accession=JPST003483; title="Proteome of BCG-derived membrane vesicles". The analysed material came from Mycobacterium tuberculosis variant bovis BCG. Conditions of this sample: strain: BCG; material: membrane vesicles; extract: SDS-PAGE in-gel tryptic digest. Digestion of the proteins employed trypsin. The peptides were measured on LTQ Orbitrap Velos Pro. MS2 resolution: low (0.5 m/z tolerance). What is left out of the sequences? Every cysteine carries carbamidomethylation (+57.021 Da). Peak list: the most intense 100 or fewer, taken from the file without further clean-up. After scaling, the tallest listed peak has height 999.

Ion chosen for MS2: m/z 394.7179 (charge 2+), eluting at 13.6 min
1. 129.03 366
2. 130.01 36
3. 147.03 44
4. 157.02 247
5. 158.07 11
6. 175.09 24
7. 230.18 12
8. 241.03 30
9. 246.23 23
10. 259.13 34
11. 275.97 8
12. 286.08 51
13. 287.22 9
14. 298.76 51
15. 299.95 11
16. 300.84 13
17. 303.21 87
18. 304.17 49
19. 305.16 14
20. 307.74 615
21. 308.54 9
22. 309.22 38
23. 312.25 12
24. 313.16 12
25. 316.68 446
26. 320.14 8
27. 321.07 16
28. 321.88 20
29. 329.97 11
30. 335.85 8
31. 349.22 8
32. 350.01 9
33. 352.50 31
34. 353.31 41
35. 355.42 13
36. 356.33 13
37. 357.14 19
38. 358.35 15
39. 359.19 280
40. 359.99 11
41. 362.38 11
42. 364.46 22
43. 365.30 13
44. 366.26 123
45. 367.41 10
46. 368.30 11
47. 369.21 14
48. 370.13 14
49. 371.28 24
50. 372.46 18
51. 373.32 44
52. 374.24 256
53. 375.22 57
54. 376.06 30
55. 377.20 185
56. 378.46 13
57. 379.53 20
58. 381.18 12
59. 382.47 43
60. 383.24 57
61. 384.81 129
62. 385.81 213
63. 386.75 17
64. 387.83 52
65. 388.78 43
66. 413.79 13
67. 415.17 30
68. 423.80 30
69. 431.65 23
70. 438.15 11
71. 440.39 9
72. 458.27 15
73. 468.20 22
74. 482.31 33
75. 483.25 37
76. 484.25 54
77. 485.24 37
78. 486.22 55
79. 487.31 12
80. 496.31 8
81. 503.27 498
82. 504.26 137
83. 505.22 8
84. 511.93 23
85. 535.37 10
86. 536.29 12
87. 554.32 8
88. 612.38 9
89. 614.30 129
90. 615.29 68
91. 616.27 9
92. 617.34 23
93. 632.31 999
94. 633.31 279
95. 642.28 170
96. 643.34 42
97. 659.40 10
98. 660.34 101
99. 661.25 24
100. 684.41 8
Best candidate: GVEEARK 0.99
Calculated monoisotopic mass: 787.4188 Da | Precursor mass error: +3.1 ppm | Share of listed intensity explained: 67% | Backbone bonds with an ion: 6 of 6 | Protein: Small ribosomal subunit protein uS5 (rpsE, P9WH33) | Protein positions: 94-100 | Organism: Mycobacterium tuberculosis | Observed mass: 787.421 Da | Stretches of unproven order: none
Peaks accounted for: 129.03 [a2] | 147.03 [y1] | 157.02 [b2] | 286.08 [b3] | 303.21 [y2] | 307.74 [y5-H2O 2+] | 316.68 [y5 2+] | 366.26 [y6 2+] | 374.24 [y3] | 375.22 [y3 isotope] | 385.81 [parent-H2O 2+] | 415.17 [b4] | 468.20 [b5-H2O] | 503.27 [y4] | 504.26 [y4 isotope] | 614.30 [y5-H2O or a6] | 632.31 [y5] | 633.31 [y5 isotope] | 642.28 [b6] | 643.34 [b6 isotope]